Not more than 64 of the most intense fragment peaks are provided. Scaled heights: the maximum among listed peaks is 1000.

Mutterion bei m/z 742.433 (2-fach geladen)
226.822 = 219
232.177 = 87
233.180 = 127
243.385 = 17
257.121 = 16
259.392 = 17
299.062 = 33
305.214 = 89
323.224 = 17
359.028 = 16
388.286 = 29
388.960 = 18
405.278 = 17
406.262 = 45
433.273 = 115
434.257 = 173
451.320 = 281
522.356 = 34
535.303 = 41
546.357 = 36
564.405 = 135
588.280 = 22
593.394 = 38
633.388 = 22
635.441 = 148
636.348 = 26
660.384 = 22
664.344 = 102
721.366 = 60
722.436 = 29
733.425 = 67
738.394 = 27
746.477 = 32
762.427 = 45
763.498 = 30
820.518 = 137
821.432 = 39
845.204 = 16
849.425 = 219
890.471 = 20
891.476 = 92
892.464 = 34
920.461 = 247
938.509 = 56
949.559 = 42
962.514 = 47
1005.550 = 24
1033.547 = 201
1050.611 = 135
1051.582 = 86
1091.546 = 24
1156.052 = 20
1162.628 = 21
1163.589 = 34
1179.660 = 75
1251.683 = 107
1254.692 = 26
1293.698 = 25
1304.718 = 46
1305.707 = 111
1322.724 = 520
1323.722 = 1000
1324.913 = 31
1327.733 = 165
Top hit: (tmtpro)-ETEGQALK(tmtpro)
Probability correct: 99%
PTMs: a TMTpro tag on the N-terminus and a TMTpro tag on K8 | Formula: C52[13C]14H112N12[15N]4O21 | Theoretical neutral mass: 1482.8539 Da | Explained intensity: 40% | Bond coverage: 7 of 7 | Residues whose order the peaks leave open: none
What each peak is: 257.12 GQA internal | 305.21 intact tag | 406.26 a1 | 434.26 b1 | 451.32 y1 | 535.30 b2 | 564.41 y2 | 635.44 y3 | 636.35 a3 | 664.34 b3 | 721.37 b4 | 733.43 p-H2O++ | 746.48 y4-NH3 | 763.50 y4 | 820.52 y5 | 821.43 a5 | 849.43 b5 | 892.46 a6 | 920.46 b6 | 949.56 y6 | 1005.55 a7 | 1033.55 b7 | 1050.61 y7

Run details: Protease: trypsin. What were the spectra measured on? Orbitrap Fusion Lumos.